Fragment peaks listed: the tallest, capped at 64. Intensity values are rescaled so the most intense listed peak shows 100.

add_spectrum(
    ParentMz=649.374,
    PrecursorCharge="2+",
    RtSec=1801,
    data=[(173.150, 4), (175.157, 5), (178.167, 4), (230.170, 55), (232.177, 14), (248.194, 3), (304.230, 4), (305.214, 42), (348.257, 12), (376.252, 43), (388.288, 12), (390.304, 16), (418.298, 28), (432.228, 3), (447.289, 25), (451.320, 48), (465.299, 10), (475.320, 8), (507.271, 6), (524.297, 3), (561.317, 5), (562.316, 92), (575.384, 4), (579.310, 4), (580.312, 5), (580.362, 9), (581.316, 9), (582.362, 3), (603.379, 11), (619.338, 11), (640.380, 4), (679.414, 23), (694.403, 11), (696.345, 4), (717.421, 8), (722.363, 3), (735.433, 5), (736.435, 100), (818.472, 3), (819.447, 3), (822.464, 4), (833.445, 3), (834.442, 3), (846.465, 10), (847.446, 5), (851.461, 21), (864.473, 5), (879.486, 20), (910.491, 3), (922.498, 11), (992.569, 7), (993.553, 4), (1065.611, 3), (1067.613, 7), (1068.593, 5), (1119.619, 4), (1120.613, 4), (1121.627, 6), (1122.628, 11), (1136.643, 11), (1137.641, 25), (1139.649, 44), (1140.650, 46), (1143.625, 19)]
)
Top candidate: [TMTpro]-AAN[Deamidated]GPMK[TMTpro]
Estimated confidence: 99%
Close rivals: -
Monoisotopic mass: 1296.7357 Da
Share of listed intensity explained: 46%
Bond coverage: 6 of 6
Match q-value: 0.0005
Matched peaks: cleaved tag = 305.214, a1 = 348.257, b1 = 376.252, b2 = 447.289, y1 = 451.320, b3 = 562.316, y2 = 582.362, b4 = 619.338, y3 = 679.414, y4 = 736.435, y5-NH3 = 834.442, y5 = 851.461, y6 = 922.498

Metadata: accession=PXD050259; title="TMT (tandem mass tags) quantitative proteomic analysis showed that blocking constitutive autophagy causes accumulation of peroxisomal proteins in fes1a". Derived from Arabidopsis thaliana. Recorded for this sample: material: seedlings; medium: MS solid medium. For digestion, trypsin was used. MS2 spectra: HCD, acquired on Q Exactive HF.